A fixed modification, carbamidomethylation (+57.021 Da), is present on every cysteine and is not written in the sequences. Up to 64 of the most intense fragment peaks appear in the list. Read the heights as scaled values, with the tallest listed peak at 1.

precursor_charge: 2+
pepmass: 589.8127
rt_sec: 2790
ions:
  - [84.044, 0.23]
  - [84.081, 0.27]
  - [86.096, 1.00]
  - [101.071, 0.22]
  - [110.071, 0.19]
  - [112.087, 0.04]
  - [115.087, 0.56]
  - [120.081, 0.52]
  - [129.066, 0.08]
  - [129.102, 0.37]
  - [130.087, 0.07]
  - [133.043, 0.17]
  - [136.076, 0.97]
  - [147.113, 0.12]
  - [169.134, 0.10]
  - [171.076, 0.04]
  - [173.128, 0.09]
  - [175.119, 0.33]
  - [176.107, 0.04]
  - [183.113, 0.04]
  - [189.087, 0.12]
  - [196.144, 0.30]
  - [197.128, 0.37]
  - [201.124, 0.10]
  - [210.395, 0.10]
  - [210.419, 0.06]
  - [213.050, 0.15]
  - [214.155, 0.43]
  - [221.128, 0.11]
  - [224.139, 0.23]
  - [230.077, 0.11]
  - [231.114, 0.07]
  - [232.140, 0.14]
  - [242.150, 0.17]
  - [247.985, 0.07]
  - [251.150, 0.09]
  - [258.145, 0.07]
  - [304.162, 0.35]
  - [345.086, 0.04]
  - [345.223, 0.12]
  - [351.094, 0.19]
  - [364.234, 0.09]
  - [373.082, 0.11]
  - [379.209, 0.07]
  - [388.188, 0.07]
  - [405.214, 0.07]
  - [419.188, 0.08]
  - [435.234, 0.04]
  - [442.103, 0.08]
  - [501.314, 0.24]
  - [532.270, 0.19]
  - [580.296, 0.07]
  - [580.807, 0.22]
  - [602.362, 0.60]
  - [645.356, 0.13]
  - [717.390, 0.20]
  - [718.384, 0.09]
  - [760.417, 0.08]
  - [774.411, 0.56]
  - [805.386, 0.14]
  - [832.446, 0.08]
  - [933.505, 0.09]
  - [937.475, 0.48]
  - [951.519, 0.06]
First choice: QLYGDTGVLGR (99%)
Chemical formula: C51H83N15O17; Intensity explained: 50%; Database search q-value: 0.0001; Protein match: Complement component C8 gamma chain (C8G, P07360); Neutral mass: 1177.611 Da; Stretches of unproven order: Q1-L2, G7-V8
Interpreted peaks:
  86.096 Imm-L/I
  136.076 Imm-Y
  602.362 y6
  774.411 y8
  937.475 y9
  214.155 a2
  175.119 y1
  501.314 y5
  224.139 b2-18
  84.044 Imm-Q-17
  101.071 a1
  580.807 prec-18(2+)
  717.390 y7
  242.150 b2
  232.140 y2
  345.223 y3
  405.214 b3
  388.188 b3-17
  258.145 TGV internal
  112.087 Imm-R-17

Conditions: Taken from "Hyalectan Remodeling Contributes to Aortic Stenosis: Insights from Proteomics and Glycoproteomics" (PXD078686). This one is from Homo sapiens. Leaflets washed, sequential 0.5 M NaCl then 4 M GuHCl extraction; deglycosylation with PNGase F in H2 18O, reduction, alkylation, trypsin digestion, C18 cleanup; nanoLC-MS/MS data-dependent acquisition on Q Exactive HF. Experimental condition: material: aortic valve leaflet; extract: 4 M guanidine hydrochloride extract (core matrisome), deglycosylated. Protease used: trypsin. Instrument: Q Exactive HF (fragmentation by HCD).